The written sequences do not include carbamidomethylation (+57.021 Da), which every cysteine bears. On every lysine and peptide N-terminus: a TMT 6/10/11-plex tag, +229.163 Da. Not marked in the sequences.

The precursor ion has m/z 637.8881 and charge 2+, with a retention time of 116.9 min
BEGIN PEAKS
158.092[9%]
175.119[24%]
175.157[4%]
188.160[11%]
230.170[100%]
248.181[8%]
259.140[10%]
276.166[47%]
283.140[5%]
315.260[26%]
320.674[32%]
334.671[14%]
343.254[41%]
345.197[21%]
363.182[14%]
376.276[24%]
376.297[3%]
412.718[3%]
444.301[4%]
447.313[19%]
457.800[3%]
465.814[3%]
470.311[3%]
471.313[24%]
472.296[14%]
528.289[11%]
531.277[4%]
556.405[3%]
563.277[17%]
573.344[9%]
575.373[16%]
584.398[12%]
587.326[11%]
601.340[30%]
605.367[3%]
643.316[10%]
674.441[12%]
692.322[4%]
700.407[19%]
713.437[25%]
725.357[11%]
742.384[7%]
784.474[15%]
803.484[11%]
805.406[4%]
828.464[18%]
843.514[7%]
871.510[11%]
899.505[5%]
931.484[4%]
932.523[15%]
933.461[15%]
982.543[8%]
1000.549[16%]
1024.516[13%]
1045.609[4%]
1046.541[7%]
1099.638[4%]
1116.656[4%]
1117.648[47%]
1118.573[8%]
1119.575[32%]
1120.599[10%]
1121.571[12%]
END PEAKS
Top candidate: LEEVQAK
Assignment confidence: high, 99%
Modified residues: only the fixed ones | Molecular formula: C51[13C]8H101N11[15N]2O17 | Monoisotopic mass: 1273.7647 Da | Matched intensity: 40% | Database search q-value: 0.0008 | Measured neutral mass: 1273.762 Da | Order not shown by the fragments: none
Ion assignments:
230.170	cleaved tag
315.260	a(1)
343.254	b(1)
376.276	y(1)
444.301	a(2)
447.313	y(2)
472.296	b(2)
573.344	a(3)
575.373	y(3)
601.340	b(3)
674.441	y(4)
700.407	b(4)
803.484	y(5)
828.464	b(5)
871.510	a(6)
899.505	b(6)
932.523	y(6)

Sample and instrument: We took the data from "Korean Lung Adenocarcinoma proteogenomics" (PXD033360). Taxonomy: Homo sapiens. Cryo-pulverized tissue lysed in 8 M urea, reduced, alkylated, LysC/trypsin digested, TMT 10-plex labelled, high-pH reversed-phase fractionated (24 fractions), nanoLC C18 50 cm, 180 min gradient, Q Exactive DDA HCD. Recorded for this sample: material: lung tissue; clinical group: never-smoker lung adenocarcinoma without EGFR or ALK alteration; extract: tryptic peptides, high-pH reversed-phase fraction, global proteome; fraction: 12. Protein digestion was performed with trypsin. Spectra were acquired by HCD fragmentation; the instrument was Q Exactive.